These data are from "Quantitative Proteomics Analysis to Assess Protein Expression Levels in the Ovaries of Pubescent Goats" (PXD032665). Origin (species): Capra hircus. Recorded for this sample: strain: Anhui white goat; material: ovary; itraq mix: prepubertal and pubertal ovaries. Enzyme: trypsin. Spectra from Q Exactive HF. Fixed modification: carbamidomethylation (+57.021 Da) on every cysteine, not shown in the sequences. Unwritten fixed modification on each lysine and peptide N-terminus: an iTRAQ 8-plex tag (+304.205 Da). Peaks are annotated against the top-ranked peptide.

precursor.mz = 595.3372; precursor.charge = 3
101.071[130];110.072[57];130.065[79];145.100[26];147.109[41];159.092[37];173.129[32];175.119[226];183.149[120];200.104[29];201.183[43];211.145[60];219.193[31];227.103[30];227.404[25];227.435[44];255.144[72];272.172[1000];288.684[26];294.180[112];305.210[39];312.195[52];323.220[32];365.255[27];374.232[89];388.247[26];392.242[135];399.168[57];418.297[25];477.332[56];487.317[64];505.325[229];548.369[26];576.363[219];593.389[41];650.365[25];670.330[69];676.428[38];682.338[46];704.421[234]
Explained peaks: 175.119 = y1 +R, 272.172 = y2 +P, 670.330 = y5 +PWD, 392.242 = b1 +S, 505.325 = b2 +L, 576.363 = b3 +A, 704.421 = b4 +Q, 255.144 = y2-NH3, 487.317 = b2-H2O, 477.332 = a2, 548.369 = a3, 676.428 = a4, 183.149 = internal-PL-CO, 200.104 = internal-AQ, 211.145 = internal-PL, 101.071 = Q immonium, 159.092 = W immonium, 305.210 = intact tag
Suggested sequence: SLAQPLTVPWDPR
Estimated probability: 99%
Modified residues: only the fixed ones
Elemental formula: C75[13C]7H130N21[15N]O22
Theoretical neutral mass: 1782.9935 Da
Error: -2.1 ppm
Intensity explained: 74%
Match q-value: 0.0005
Measured neutral mass: 1782.990 Da
Order not shown by the fragments: P5-V8, P9-D11